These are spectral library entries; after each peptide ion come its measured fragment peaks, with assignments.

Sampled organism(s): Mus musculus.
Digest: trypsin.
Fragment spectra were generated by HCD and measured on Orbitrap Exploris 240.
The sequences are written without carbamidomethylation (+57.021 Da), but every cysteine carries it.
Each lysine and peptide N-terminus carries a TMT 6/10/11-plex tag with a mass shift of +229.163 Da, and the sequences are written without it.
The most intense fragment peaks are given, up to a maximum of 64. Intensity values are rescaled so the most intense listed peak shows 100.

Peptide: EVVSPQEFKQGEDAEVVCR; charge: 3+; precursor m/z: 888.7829
115.0848 8
158.0898 7 y1-NH3
173.1468 9
175.1162 46 y1
175.1533 8
226.1148 8 int. PQ
230.1662 90 intact tag
248.1765 14
318.1177 25 y2-NH3
331.2122 32 a1
335.1443 12 y2
355.1554 8 int. PQE
359.2069 84 b1
417.1854 8 y3-NH3
430.2795 24 a2
434.2108 13 y3
458.2738 77 b2
529.3461 13 a3
533.2777 32 y4
557.3405 80 b3
616.3767 8 a4
626.3635 13 b4-H2O
644.3713 80 b4
662.3166 8 y5
733.3527 100 y6
737.9262 8
751.9229 13 b9^2
752.4225 21 b9^2 13C
760.8772 8
815.9514 11 b10^2
816.4500 12 b10^2 13C
834.4128 19
848.3774 17 y7
869.4761 11 b6
883.1107 12 prec-NH3^3
898.9319 11
935.4789 10
966.4937 17 b13^2
966.9941 37 b13^2 13C
998.5187 19 b7
1010.9829 11 y15^2
1011.4850 48
1034.4385 29 y9
1035.4415 30 y9 13C
1053.0349 9
1055.0002 33
1066.5315 12 b15^2
1067.0327 52
1104.5358 17
1116.5676 11
1145.4761 12 y10-NH3
1145.5846 9 b8
1146.5878 10 b8 13C
1154.0648 16
1162.4961 15 y10
1163.5004 18 y10 13C
1218.5848 10
1245.5928 10
1246.5947 14
1254.1042 23
1254.6082 44
1289.6184 8
1667.8160 9
1865.8472 9
Confidence in the match: confident

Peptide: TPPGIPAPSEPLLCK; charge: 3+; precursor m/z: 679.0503
110.0698 2
139.0848 3
141.1003 16 int. PA-CO
157.0948 8 int. PS-CO
167.0790 25 int. PS-H2O
169.0947 19 int. PA
173.1471 3
183.1464 32 int. IP-CO
185.0893 15 int. PS
195.1099 2 int. PP
199.0682 2 int. SE-H2O
199.1774 4
211.1408 25 int. IP
217.0789 3 int. SE
227.0990 3 int. EP
230.1665 31 intact tag
238.1149 2
240.1670 3
252.1304 10 int. PPG
268.1251 5
286.1353 4
287.1871 6
296.1195 32 int. PSE-H2O
303.2179 6 a1
314.1299 21 int. PSE
324.2231 4 int. PLL
325.1948 3 y3^2
331.2126 37 b1
335.1664 4
337.2184 29
353.1767 3 int. PAPS
365.2128 26 int. PPGI
376.2700 31 y1
382.7405 3
384.2387 6
396.7385 5
411.1812 5 int. PSEP
430.2610 13 y5^2
454.2223 4
462.2633 2 int. PPGIP
464.2068 6
482.2169 4 int. PAPSE
496.2679 3
505.3051 15
533.2999 17 int. PPGIPA
536.2981 93 y2
554.3414 3 a4
582.3359 66 b4
586.8224 2 y8^2
649.3800 72 y3
667.4237 60 a5
695.4172 100 b5
762.4615 24 y4
792.4684 4 b6
818.4271 4
835.5106 11 a7
846.4219 4
859.5126 83 y5
863.5042 31 b7
970.5440 4 y6-H2O
988.5530 5 y6
1075.5841 8 y7
1172.6359 11 y8
1176.6254 5 b10
Confidence in the match: confident

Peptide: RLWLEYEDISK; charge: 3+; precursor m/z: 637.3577
110.0698 8
136.0737 59 Y immonium
159.0894 11 W immonium
193.6361 10 b1^2
201.1201 9 int. IS
218.1465 4
230.1665 36 intact tag
236.1803 6
245.0732 4 int. ED
248.1762 5
265.1141 8 int. EY-CO
293.1084 5 int. EY
305.1772 5
320.7053 10
329.2188 9
343.2157 12 b3^2
344.2440 7
369.2390 5
376.2699 30 y1
385.7597 28
399.7560 7 b4^2
408.1338 6 int. YED
450.2800 30
454.3266 4
463.3006 100 y2
464.2774 50 b5^2
482.3213 16 b2-NH3
499.3467 4 b2
531.8100 12
545.8079 12 b6^2
576.3828 47 y3
596.3301 14
610.3279 16 b7^2
631.6862 5
631.8483 10
640.4041 6
657.4288 4 a3
658.8339 4 b8-H2O^2
667.8401 70 b8^2
668.3976 38 b3-NH3
685.4232 11 b3
691.4070 44 y4
770.5108 9 a4
781.4788 21 b4-NH3
798.5052 8 b4
802.4372 9 y5-H2O
820.4470 25 y5
876.4650 6
876.9661 12
882.5249 4
899.5511 14 a5
910.5191 30 b5-NH3
927.5455 31 b5
983.5079 14 y6
1062.6138 7 a6
1090.6066 5 b6
1112.5468 5 y7
1177.5466 5
1180.5559 3
1191.6548 6 a7
1219.6455 5 b7
1262.6901 6
1317.6471 6 b8-NH3
1334.6705 28 b8
Confidence in the match: confident